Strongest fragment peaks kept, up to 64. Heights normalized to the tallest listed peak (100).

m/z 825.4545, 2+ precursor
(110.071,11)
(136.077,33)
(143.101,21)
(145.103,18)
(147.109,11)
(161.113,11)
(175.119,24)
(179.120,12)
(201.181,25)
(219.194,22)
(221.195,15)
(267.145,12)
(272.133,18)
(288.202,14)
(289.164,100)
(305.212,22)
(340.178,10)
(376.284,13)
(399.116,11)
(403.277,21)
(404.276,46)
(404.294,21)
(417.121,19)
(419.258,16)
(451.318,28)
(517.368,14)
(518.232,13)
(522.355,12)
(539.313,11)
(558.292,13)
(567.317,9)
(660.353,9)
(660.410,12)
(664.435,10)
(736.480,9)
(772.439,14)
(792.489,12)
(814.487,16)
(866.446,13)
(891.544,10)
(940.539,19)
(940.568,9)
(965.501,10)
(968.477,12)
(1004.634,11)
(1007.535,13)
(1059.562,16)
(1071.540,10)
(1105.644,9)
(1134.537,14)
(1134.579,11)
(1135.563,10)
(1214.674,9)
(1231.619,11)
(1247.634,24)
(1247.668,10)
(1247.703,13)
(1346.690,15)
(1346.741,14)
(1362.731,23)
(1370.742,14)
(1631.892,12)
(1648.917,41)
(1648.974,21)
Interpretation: (itraq8)-VIFQVIENNNR (confidence 99%)
Mods: an iTRAQ 8-plex tag on the N-terminus; Theoretical neutral mass: 1648.9204 Da; Share of listed intensity explained: 28%; From protein: Bet v I/Major latex protein domain-containing protein (Ahy_B08g090253, A0A444XZU9); Species: Arachis hypogaea; Neutral mass: 1648.894 Da; Residues the ladder does not order: E7-N9
Matched peaks: 175.12 y1, 272.13 y2-NH3, 289.16 y2, 305.21 whole tag, 376.28 a1, 404.28 b1, 517.37 b2, 558.29 y9-H2O^2, 664.44 b3, 792.49 b4, 891.54 b5, 968.48 y8-H2O, 1004.63 b6

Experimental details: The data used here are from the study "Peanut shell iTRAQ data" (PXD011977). The sample under study is from Arachis hypogaea. Experimental condition: run type: fraction series; material: shell; extract: high-pH reversed-phase peptide fraction; itraq channels: mixed treatment conditions. For digestion, trypsin was used. What were the spectra measured on? TripleTOF 5600.